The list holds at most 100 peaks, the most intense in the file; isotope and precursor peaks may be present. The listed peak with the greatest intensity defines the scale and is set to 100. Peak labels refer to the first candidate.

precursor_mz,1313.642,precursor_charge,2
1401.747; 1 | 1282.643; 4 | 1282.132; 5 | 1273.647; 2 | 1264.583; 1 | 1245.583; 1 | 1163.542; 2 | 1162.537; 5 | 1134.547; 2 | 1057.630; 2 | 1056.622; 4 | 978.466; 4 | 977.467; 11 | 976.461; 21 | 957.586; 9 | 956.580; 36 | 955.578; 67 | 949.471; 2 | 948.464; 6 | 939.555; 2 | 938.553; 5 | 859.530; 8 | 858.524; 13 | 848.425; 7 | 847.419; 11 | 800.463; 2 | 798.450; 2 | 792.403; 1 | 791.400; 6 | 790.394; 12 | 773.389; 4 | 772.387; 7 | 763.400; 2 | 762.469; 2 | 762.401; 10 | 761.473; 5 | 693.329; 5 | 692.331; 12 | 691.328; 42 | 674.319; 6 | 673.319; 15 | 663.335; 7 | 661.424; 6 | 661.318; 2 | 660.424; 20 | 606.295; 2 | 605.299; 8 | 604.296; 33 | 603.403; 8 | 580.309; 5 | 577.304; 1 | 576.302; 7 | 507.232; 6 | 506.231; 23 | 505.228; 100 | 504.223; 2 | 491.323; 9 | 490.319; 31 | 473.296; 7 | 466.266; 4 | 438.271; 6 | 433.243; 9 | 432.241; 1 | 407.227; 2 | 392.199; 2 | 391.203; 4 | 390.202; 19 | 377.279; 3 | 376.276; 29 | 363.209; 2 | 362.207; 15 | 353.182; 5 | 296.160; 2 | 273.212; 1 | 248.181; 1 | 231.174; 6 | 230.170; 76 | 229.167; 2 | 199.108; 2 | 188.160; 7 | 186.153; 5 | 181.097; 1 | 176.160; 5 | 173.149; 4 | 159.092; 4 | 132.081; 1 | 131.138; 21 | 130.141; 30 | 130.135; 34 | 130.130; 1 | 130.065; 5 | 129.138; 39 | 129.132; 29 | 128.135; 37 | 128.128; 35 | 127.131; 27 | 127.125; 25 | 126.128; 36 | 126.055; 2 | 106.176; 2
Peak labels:
m/z 126.13: reporter
m/z 127.13: reporter
m/z 127.13: reporter
m/z 128.13: reporter
m/z 128.14: reporter
m/z 129.13: reporter
m/z 129.14: reporter
m/z 130.13: reporter
m/z 130.14: reporter
m/z 130.14: reporter
m/z 131.14: reporter
m/z 159.09: imm. W
m/z 181.10: int TP-H2O
m/z 199.11: int TP
m/z 230.17: intact tag
m/z 231.17: intact tag iso1
m/z 296.16: int TPP
m/z 353.18: int PPTG
m/z 362.21: a1
m/z 363.21: a1 iso1
m/z 376.28: y1
m/z 377.28: y1 iso1
m/z 390.20: b1
m/z 391.20: b1 iso1
m/z 466.27: int PPTGI
m/z 473.30: y2-NH3
m/z 490.32: y2
m/z 491.32: y2 iso1
m/z 505.23: b2
m/z 506.23: b2 iso1
m/z 507.23: b2 iso2
m/z 576.30: a3
m/z 577.30: a3 iso1
m/z 580.31: int PPTGIN
m/z 603.40: y3
m/z 604.30: b3
m/z 605.30: b3 iso1
m/z 660.42: y4
m/z 661.42: y4 iso1
m/z 663.34: a4
m/z 673.32: b4-H2O
m/z 674.32: b4-H2O iso1
m/z 691.33: b4
m/z 692.33: b4 iso1
m/z 693.33: b4 iso2
m/z 761.47: y5
m/z 762.40: a5
m/z 763.40: a5 iso1
m/z 772.39: b5-H2O
m/z 773.39: b5-H2O iso1
m/z 790.39: b5
m/z 791.40: b5 iso1
m/z 792.40: b5 iso2
m/z 847.42: b6
m/z 848.43: b6 iso1
m/z 858.52: y6
m/z 859.53: y6 iso1
m/z 938.55: y7-NH3
m/z 939.56: y7-NH3 iso1
m/z 948.46: a7
m/z 949.47: a7 iso1
m/z 955.58: y7
m/z 956.58: y7 iso1
m/z 957.59: y7 iso2
m/z 976.46: b7
m/z 977.47: b7 iso1
m/z 978.47: b7 iso2
m/z 1056.62: y8
m/z 1057.63: y8 iso1
m/z 1134.55: a8
m/z 1162.54: b8
m/z 1163.54: b8 iso1
m/z 1245.58: b9-H2O
Matches:
1) (+229.16)-C(+57.02)DVSVGEWTM(+15.99)C(+57.02)TPPTGINK(+229.16) 0.99
Matched intensity: 93%
Residues the ladder does not order: T9-C11

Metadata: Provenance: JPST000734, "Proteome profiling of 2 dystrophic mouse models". In terms of species, the sample is from Mus musculus. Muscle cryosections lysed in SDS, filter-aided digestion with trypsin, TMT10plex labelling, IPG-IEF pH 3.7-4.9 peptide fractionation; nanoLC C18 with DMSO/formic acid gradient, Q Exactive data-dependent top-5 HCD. Sample conditions: strain: C57BL/6 background; material: tibialis anterior muscle; health: mixed: healthy and Duchenne muscular dystrophy models; time: 80 weeks of age; multiplexed genotypes: wild type, mdx, mdx52 (3 mice each); fraction: IEF fraction 35. The proteins had been digested by trypsin. The mass spectrometer used was Q Exactive, with HCD as the fragmentation method.